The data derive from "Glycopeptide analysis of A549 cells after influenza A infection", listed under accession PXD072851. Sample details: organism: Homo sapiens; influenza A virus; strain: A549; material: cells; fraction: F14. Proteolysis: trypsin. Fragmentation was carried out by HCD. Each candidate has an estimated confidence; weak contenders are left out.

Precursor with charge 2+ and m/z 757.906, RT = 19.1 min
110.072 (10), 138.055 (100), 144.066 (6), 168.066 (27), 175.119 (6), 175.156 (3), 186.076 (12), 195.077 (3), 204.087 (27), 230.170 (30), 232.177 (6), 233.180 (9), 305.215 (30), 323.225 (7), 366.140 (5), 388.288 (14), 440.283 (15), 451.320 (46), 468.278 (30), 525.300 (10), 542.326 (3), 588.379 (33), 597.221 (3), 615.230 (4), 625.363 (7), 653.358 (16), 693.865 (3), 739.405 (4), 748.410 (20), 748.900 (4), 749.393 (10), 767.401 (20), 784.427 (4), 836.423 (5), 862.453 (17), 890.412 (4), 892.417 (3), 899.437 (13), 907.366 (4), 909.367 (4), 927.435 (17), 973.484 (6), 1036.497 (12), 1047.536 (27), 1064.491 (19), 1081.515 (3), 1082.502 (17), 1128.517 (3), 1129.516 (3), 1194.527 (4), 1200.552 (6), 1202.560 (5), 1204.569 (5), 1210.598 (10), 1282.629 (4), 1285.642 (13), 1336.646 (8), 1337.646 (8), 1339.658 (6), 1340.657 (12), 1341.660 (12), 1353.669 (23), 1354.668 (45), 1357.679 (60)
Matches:
1. (tmtpro)-YGQNC(cam)HK(tmtpro) | confident, 99%
Modifications: a TMTpro tag on the N-terminus, carbamidomethylation on C5 and a TMTpro tag on K7
Molecular formula: C53[13C]14H105N15[15N]4O18S
Backbone bonds with an ion: 6 of 6
Species: Homo sapiens
Residues the ladder does not order: none
Peak annotations:
110.072 10 Imm-H
138.055 100 unassigned
144.066 6 unassigned
168.066 27 unassigned
175.119 6 unassigned
175.156 3 unassigned
186.076 12 unassigned
195.077 3 unassigned
204.087 27 unassigned
230.170 30 unassigned
232.177 6 unassigned
233.180 9 unassigned
305.215 30 whole tag
323.225 7 unassigned
366.140 5 unassigned
388.288 14 unassigned
440.283 15 a1
451.320 46 y1
468.278 30 b1
525.300 10 b2
542.326 3 unassigned
588.379 33 y2
597.221 3 unassigned
615.230 4 unassigned
625.363 7 a3
653.358 16 b3
693.865 3 unassigned
739.405 4 a4
748.410 20 y3
748.900 4 precursor-H2O²⁺
749.393 10 precursor-NH3²⁺
767.401 20 b4
784.427 4 unassigned
836.423 5 unassigned
862.453 17 y4
890.412 4 unassigned
892.417 3 unassigned
899.437 13 a5
907.366 4 unassigned
909.367 4 unassigned
927.435 17 b5
973.484 6 y5-NH3
1036.497 12 a6
1047.536 27 y6
1064.491 19 b6
1081.515 3 unassigned
1082.502 17 unassigned
1128.517 3 unassigned
1129.516 3 unassigned
1194.527 4 unassigned
1200.552 6 unassigned
1202.560 5 unassigned
1204.569 5 unassigned
1210.598 10 unassigned
1282.629 4 unassigned
1285.642 13 unassigned
1336.646 8 unassigned
1337.646 8 unassigned
1339.658 6 unassigned
1340.657 12 unassigned
1341.660 12 unassigned
1353.669 23 unassigned
1354.668 45 unassigned
1357.679 60 unassigned